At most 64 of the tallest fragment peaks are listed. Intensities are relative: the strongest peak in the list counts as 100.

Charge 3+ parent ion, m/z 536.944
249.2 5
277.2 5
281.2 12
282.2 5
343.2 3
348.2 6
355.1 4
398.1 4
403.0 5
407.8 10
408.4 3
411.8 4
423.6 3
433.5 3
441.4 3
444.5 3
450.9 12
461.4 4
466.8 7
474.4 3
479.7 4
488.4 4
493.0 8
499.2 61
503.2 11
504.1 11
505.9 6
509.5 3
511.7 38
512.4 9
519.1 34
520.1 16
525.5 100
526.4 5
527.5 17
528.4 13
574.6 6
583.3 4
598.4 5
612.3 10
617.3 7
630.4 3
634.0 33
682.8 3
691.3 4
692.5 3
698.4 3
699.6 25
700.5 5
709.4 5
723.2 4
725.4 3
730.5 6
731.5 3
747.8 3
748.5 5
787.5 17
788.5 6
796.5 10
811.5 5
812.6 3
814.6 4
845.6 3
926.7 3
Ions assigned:
617.3  y6
730.5  y7 +L
787.5  y8 +G
450.9  y9 2+ +L
519.1  y10 2+ +H
634.0  y12 2+ +TQ
699.6  y13 2+ +M
499.2  y14 3+ +P
343.2  b3 +NPM
709.4  b6 +TQH
731.5  y7 13C
788.5  y8 13C
Match: NPMTQHLGLENAGVK
Estimated confidence: 0.99
Molecular formula: C68H113N21O22S
Calculated mass: 1607.8090 Da
Explained intensity: 33%
Observed mass: 1607.810 Da
Stretches of unproven order: T4-Q5, E10-K15

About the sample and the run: Species in the dataset: Bathymodiolus thermophilus and Bathymodiolus azoricus. Sample details: material: gill tissue. The digestion used trypsin. Expect fragment mass errors of up to 0.5 m/z.